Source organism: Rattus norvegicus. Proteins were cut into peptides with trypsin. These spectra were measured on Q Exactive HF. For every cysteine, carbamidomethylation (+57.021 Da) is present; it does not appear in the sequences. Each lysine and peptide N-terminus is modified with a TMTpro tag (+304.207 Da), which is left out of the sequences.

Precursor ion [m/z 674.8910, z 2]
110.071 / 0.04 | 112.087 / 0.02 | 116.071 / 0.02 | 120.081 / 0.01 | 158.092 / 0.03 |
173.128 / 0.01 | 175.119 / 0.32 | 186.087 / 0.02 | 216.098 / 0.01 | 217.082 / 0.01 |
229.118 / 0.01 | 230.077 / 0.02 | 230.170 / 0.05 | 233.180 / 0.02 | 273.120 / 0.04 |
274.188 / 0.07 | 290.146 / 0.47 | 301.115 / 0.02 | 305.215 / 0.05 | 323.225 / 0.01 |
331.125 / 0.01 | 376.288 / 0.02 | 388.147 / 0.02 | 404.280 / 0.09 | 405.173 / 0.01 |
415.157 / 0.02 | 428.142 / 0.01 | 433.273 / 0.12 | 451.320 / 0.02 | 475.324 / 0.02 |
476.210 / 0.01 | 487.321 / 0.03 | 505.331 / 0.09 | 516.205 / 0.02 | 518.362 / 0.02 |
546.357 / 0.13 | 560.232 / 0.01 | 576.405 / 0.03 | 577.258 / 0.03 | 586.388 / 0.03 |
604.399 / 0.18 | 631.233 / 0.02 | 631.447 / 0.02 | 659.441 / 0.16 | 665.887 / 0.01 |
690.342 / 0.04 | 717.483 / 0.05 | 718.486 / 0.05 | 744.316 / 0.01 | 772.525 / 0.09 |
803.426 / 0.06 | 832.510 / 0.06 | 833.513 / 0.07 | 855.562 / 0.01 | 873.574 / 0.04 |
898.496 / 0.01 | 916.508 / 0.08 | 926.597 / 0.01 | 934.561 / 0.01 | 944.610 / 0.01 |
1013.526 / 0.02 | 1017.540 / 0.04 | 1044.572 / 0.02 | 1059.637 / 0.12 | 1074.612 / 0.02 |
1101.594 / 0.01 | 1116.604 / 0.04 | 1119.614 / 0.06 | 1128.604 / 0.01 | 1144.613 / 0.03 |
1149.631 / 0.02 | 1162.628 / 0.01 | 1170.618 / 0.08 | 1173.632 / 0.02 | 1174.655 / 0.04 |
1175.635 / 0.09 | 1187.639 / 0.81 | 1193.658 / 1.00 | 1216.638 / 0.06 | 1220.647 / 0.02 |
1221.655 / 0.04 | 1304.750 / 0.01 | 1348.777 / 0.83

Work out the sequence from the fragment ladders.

The uncharged mass of the precursor at m/z 674.8910 (2+) is 1347.767 Da.

Stepping through the y ions from the C-terminus, beginning from water plus a proton (19.018):
y1 175.119: +156.101 = R
y2 290.146: +115.027 = D
y3 405.173: +115.027 = D
y4 476.210: +71.037 = A
y5 577.258: +101.048 = T
y6 690.342: +113.084 = L/I
y7 803.426: +113.084 = L/I
y8 916.508: +113.082 = L/I
The last y ion falls 432.27 short of MH+, which corresponds to Q with the terminal +304.21

b ions read from the N-terminal end; the starting point is a proton (1.007):
b1 433.273: +432.266 = Q with the terminal +304.21
b2 546.357: +113.084 = L/I
b3 659.441: +113.084 = L/I
b4 772.525: +113.084 = L/I
b5 873.574: +101.049 = T
b6 944.610: +71.036 = A
b7 1059.637: +115.027 = D
b8 1174.655: +115.018 = D
Taking water and the last b ion from MH+ leaves 156.11 = R

It matches QLLLTADDR, which is 1347.768 Da by calculation. These steps cannot tell L from I.

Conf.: 99%
Explained peaks:
- imm(R-NH3), 112.087
- y1-NH3, 158.092
- y1, 175.119
- y2-NH3, 273.120
- y2, 290.146
- intact tag, 305.215
- y3-NH3, 388.147
- y3, 405.173
- b1, 433.273
- y4, 476.210
- a2, 518.362
- b2, 546.357
- y5-NH3, 560.232
- y5, 577.258
- a3, 631.447
- b3, 659.441
- prec-H2O(2+), 665.887
- y6, 690.342
- b4, 772.525
- y7, 803.426
- b5-H2O, 855.562
- b5, 873.574
- y8-H2O, 898.496
- y8, 916.508
- b6-H2O, 926.597
- b6, 944.610
- b7, 1059.637
- b8, 1174.655
- prec, 1348.777